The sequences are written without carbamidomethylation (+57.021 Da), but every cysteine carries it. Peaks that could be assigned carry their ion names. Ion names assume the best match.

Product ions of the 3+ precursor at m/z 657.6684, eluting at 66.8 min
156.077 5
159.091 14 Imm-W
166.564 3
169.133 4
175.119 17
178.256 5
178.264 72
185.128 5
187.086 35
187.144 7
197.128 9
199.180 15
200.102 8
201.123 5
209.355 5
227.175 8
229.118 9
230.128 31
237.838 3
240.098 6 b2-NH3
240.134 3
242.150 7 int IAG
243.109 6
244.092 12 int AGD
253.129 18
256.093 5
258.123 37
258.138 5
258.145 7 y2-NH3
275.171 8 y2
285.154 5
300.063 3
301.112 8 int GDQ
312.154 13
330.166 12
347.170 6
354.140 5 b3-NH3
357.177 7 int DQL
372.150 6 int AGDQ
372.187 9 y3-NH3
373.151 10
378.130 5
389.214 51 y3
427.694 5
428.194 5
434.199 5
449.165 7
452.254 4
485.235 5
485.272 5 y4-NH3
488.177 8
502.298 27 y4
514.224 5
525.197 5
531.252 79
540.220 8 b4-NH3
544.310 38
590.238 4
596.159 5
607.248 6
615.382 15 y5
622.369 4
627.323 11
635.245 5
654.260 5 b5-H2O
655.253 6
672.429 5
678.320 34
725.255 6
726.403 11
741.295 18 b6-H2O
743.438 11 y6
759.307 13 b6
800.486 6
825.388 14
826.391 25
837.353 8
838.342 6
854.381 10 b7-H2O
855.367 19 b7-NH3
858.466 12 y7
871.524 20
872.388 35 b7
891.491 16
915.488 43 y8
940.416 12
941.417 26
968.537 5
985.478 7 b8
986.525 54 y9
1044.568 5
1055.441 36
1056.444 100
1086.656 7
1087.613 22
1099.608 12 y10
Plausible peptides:
- QQNWDSLIAGDQLINQK	near certain, 99%
Modifications: none
Monoisotopic mass: 1969.9858 Da
Precursor error: -1.2 ppm
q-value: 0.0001
Protein: Synaptojanin-1 (SYNJ1, A0A096NBU6)
Neutral mass: 1969.983 Da
Stretches of unproven order: Q1-S6, Q16-K17
Further peaks fit a co-eluting peptide: AWDDFFPGSDR, 2+, precursor 656.78. Ions: y1 (175.119), b2 (258.123), b3 (373.151), y4 (434.199), b4 (488.177), y5 (531.252), b5 (635.245), y6 (678.320), y7 (825.388), y8 (940.416), y9 (1055.441)

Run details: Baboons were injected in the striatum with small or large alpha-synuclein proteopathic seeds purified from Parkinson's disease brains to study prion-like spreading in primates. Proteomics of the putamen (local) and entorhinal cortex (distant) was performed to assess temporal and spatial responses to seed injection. Sample conditions: organism: Papio (baboon). Proteolysis: trypsin. Measured on Orbitrap Fusion Lumos (HCD).